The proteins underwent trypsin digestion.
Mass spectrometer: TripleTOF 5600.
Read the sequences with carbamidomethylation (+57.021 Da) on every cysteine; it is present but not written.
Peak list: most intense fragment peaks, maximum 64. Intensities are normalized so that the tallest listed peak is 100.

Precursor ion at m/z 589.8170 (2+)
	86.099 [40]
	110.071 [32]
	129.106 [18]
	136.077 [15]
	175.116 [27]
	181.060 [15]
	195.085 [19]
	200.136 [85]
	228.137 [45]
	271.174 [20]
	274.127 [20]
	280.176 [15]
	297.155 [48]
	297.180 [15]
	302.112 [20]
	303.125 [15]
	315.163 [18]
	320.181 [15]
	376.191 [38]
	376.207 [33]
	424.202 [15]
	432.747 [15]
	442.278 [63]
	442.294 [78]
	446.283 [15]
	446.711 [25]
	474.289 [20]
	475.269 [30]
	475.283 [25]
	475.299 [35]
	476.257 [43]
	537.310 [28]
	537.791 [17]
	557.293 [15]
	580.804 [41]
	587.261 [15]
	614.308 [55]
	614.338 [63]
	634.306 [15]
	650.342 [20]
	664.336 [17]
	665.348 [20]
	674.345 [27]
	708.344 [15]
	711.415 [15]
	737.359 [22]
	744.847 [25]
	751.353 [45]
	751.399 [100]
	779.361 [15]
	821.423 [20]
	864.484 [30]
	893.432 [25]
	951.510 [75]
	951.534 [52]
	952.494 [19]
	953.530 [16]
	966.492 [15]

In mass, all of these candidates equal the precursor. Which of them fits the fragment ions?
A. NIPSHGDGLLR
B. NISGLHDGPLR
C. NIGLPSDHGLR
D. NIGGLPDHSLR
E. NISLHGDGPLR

E (NISLHGDGPLR). Matched b and y ion counts: 4 for A, 8 for B, 4 for C, 4 for D and 10 for E.

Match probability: 0.99
Fragment annotation: 86.099 = imm L/I; 110.071 = imm H; 175.116 = y1; 200.136 = a2; 228.137 = b2; 271.174 = y2-NH3; 297.155 = b3-H2O; 315.163 = b3; 376.191 = y7++; 442.278 = y4; 476.257 = y9++; 580.804 = p-H2O++; 737.359 = b7; 751.399 = y7; 864.484 = y8; 951.510 = y9